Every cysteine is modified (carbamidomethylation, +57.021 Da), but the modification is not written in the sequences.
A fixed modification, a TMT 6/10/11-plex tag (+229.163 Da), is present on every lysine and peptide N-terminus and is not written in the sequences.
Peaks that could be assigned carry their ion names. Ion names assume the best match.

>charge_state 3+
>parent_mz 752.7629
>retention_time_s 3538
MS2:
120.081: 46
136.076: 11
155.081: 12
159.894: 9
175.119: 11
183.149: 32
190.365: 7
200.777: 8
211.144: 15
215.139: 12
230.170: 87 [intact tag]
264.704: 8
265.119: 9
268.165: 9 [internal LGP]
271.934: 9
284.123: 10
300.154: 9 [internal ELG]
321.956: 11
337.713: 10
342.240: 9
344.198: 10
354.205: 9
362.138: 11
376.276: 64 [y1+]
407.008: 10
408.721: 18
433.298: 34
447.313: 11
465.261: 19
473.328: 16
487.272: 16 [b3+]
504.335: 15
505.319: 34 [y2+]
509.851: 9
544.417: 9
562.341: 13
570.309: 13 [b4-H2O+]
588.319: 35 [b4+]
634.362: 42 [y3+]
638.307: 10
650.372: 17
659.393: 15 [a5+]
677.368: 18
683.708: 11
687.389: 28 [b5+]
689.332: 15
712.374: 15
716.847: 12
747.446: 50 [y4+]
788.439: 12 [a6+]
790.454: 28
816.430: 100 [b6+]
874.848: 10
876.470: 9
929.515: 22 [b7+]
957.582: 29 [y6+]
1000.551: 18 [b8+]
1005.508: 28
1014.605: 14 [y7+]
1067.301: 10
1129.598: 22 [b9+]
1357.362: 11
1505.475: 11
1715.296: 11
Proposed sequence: AADTVELAELGPLLEEK
Probability: 99%
Formula: C95[13C]8H172N20[15N]2O33
Intensity explained: 50%
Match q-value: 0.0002
Source protein: Adiponectin receptor 1, isoform CRA_a (Adipor1, A6ICB9)
Species: Rattus norvegicus
Observed mass: 2255.267 Da
Order not fixed by the main ion series: A1-D3, P12-L13

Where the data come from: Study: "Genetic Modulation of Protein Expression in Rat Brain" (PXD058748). Taxon: Rattus norvegicus. The sample was digested using trypsin. Mass spectrometer Orbitrap Fusion, fragmentation HCD.